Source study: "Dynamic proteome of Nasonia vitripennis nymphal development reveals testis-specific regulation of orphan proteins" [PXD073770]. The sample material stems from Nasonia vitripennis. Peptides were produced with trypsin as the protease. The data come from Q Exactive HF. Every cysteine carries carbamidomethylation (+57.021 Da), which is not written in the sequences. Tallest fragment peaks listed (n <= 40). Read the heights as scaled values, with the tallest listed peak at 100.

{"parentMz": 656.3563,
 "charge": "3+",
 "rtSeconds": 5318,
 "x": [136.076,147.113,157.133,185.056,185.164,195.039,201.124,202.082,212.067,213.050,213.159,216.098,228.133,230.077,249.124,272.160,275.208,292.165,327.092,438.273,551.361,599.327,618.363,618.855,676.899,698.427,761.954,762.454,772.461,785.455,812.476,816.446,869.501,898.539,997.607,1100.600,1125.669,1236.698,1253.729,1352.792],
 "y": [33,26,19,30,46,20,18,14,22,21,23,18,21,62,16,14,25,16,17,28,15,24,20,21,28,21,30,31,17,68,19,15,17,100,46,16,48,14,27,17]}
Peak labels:
136.08	Y immonium
147.11	y1
185.16	int LV-CO
201.12	int LS
202.08	a2
212.07	b2-H2O
213.05	b2-NH3
213.16	int LV
216.10	int NT
228.13	int VQ
230.08	b2
272.16	int TGL
275.21	y2
292.17	int YK
327.09	b3-NH3
438.27	y3
618.36	y10-H2O^2
618.86	y10-NH3^2
676.90	y11^2
698.43	y5
761.95	y13^2
762.45	y13^2 13C
785.46	y6
812.48	y14^2
869.50	y15^2
898.54	y7
997.61	y8
1125.67	y9
1236.70	y10-NH3
1253.73	y10
1352.79	y11
Candidate: DNNTGLVQQVLSFLYKK
Reliability: high, 99%
Modified residues: none
Molecular formula: C89H143N23O27
Calculated monoisotopic mass: 1966.0524 Da
Precursor mass error: -2.7 ppm
Backbone bonds with an ion: 13 of 16
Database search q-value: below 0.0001
Source protein: COP9 signalosome complex subunit 3 (100121410, A0A7M7GA42)
Protein positions: 291-307
Protein's organism: Nasonia vitripennis
Order taken from the database: D1-N2, G5-L6, F13-L14